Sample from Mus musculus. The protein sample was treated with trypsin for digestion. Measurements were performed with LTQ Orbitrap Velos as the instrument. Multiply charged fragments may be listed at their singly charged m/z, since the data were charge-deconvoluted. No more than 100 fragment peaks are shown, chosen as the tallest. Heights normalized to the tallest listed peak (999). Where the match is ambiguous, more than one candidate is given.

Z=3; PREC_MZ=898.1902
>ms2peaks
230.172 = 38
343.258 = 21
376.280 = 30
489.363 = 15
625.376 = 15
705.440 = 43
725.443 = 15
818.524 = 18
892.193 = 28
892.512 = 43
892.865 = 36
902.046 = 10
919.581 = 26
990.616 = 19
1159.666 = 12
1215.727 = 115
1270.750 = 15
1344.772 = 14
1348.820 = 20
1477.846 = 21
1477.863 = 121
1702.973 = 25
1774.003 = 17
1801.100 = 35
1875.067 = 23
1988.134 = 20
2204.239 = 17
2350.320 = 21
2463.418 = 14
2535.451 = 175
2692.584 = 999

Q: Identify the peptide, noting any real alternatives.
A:
1. (tmt)-LC(pam)FLDK(tmt)VEPQATISEIK(tmt) (very strong, 99%)

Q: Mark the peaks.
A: 230.172 -> whole tag | 343.258 -> b1 | 376.280 -> y1 | 489.363 -> y2 | 625.376 -> b6^2 | 705.440 -> y4 | 818.524 -> y5 | 892.193 -> precursor-H2O^3 | 892.512 -> precursor-NH3^3 | 919.581 -> y6 | 990.616 -> y7 | 1215.727 -> y9 | 1344.772 -> y10 | 1348.820 -> b7 | 1477.846 -> b8 | 1702.973 -> b10 | 1774.003 -> b11 | 1801.100 -> y12 | 1875.067 -> b12 | 1988.134 -> b13 | 2204.239 -> b15 | 2350.320 -> y16 | 2692.584 -> precursor